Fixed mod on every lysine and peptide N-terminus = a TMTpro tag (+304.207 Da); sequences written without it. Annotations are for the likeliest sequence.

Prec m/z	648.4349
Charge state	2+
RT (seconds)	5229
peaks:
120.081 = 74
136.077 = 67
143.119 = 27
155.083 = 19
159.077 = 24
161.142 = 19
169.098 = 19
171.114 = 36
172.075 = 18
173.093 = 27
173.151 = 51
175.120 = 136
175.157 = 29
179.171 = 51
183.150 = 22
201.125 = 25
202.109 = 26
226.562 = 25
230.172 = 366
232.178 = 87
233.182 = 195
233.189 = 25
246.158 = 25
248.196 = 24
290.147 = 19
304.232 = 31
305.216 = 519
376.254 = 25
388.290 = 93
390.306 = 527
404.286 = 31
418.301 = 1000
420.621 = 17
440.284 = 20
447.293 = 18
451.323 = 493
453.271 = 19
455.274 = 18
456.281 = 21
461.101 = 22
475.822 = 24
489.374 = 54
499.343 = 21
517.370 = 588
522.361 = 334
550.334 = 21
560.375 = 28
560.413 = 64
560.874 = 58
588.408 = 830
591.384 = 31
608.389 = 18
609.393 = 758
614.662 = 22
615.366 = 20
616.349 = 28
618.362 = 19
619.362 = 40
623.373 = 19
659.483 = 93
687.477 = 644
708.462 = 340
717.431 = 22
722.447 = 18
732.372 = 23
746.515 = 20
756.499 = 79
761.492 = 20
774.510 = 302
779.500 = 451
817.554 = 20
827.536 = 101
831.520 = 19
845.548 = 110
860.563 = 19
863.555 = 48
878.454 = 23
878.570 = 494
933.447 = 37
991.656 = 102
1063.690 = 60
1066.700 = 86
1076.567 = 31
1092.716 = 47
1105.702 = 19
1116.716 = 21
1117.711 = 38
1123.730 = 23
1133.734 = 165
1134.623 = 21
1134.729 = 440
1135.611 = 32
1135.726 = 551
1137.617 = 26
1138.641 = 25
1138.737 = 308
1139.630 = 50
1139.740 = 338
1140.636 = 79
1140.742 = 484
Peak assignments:
451.323,y1
522.361,y2
609.393,y3
708.462,y4
779.500,y5
878.570,y6
418.301,b1
517.370,b2
588.408,b3
687.477,b4
774.510,b5
845.548,b6
591.384,y3-H2O
761.492,y5-H2O
860.563,y6-H2O
756.499,b5-H2O
827.536,b6-H2O
390.306,a1
489.374,a2
560.413,a3
659.483,a4
746.515,a5
817.554,a6
143.119,internal VA-CO
159.077,internal SA
171.114,internal VA
305.216,intact tag
Peptide matches: {"IVAVSAK": "high"}
Elemental formula: C47[13C]14H108N10[15N]4O15
Theoretical neutral mass: 1294.8470 Da
Neutral mass: 1294.855 Da
Order taken from the database: none

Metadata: In terms of species, the sample is from Mus musculus. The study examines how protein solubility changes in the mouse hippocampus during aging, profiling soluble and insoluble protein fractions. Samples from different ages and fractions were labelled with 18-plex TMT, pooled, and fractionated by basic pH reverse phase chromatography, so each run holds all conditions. Recorded for this sample: run type: fraction series; material: hippocampus; fraction: 20. Proteolytic enzyme: trypsin. These are HCD spectra acquired on Orbitrap Exploris 480.